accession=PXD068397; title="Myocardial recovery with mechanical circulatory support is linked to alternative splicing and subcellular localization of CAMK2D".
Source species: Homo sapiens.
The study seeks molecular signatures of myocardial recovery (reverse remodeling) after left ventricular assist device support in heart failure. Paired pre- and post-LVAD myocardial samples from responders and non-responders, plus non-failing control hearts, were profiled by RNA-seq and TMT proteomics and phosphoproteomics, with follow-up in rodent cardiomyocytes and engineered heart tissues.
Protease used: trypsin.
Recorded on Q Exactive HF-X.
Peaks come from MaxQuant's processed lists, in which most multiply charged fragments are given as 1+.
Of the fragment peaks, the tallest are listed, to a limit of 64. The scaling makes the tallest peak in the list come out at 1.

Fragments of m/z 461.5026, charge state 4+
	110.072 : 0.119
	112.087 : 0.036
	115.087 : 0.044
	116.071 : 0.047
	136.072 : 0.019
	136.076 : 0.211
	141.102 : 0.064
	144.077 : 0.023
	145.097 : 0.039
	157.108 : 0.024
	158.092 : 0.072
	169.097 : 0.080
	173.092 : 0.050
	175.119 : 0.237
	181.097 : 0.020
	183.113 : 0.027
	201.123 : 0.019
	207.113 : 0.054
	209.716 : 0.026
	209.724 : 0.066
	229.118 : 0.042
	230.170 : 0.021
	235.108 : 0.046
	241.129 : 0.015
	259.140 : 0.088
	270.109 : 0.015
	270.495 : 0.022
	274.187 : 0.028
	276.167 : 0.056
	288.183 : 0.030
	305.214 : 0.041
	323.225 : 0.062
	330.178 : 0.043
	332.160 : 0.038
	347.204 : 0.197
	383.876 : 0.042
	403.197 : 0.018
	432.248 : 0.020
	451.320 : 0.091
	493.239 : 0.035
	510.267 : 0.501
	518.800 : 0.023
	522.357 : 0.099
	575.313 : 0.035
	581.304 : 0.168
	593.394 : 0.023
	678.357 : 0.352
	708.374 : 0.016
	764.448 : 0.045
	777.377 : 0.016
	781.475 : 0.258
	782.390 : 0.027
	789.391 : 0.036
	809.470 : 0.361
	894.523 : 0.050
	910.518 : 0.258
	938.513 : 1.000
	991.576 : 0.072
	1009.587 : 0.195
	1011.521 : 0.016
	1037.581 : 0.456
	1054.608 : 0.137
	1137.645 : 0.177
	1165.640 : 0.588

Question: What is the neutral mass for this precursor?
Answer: 1841.981 Da, calculated as (m/z − 1.00728) × 4.

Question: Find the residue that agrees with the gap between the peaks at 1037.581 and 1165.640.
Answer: Gap 128.059: glutamine (Q), residue mass 128.059.

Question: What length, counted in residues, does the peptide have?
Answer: Peptide length = 13 residues.

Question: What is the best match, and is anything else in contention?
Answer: [TMTpro]-RNPHEVQPAYATR
P(correct): 99%

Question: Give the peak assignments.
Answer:
938.51  b5
1165.64  b7
510.27  y4
1037.58  b6
809.47  b4
678.36  y6
910.52  a5
781.48  a4
175.12  y1
136.08  immonium Y
347.20  y3
1009.59  a6
1137.65  a7
581.30  y5
110.07  immonium H
259.14  y2-NH3
169.10  int(PA)
158.09  y1-NH3
141.10  int(PA-CO)
276.17  y2
207.11  int(AY-CO)
173.09  int(AT)
235.11  int(AY)
330.18  y3-NH3
229.12  int(EV)
305.21  cleaved tag
145.10  int(AT-CO)
332.16  int(PAY)
789.39  y7-NH3
112.09  immonium R-NH3
493.24  y4-NH3
288.18  b2++
157.11  y1-H2O
270.50  b4+++
201.12  int(EV-CO)
403.20  int(PAYA)

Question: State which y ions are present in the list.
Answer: y1, y2, y3, y4, y5 and y6.